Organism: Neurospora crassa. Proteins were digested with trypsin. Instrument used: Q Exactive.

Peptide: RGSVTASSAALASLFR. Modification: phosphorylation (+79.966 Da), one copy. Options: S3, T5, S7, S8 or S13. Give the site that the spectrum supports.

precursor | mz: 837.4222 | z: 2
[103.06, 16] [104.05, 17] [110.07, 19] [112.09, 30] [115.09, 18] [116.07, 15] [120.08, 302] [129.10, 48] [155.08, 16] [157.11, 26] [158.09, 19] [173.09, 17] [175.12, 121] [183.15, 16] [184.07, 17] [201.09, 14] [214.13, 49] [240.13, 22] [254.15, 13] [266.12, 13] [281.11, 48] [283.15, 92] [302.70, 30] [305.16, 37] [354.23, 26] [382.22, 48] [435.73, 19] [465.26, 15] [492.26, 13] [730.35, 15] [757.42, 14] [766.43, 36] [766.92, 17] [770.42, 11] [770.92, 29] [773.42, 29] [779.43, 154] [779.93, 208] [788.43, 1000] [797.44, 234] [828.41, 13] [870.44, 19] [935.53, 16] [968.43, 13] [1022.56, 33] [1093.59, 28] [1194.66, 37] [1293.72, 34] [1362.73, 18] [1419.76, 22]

A fit to y12 at 1194.66 and y13 at 1293.72 is obtained with S3 and not with T5. S3, not S7, is consistent with y10 at 1022.56, y12 at 1194.66 and y13 at 1293.72. Checked against y10 at 1022.56, y12 at 1194.66 and y13 at 1293.72: S3 fits, no fit for S8. It sits on S3: RGS[Phospho]VTASSAALASLFR.

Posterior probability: 99%
Fragment assignments:
m/z 175.12: y1
m/z 935.53: y9
m/z 1022.56: y10
m/z 1093.59: y11
m/z 1194.66: y12
m/z 1293.72: y13
m/z 214.13: b2
m/z 968.43: b10
m/z 157.11: y1-H2O
m/z 158.09: y1-NH3
m/z 305.16: y2-NH3
m/z 1362.73: y14-H3PO4
m/z 1419.76: y15-H3PO4
m/z 283.15: b3-H3PO4
m/z 382.22: b4-H3PO4
m/z 870.44: b10-H3PO4
m/z 435.73: b10-H3PO4^2+
m/z 492.26: b11-H3PO4^2+
m/z 788.43: prec-H3PO4^2+
m/z 828.41: prec-H2O^2+
m/z 155.08: internal-TA-H2O
m/z 173.09: internal-TA
m/z 112.09: R-NH3 immonium
m/z 120.08: F immonium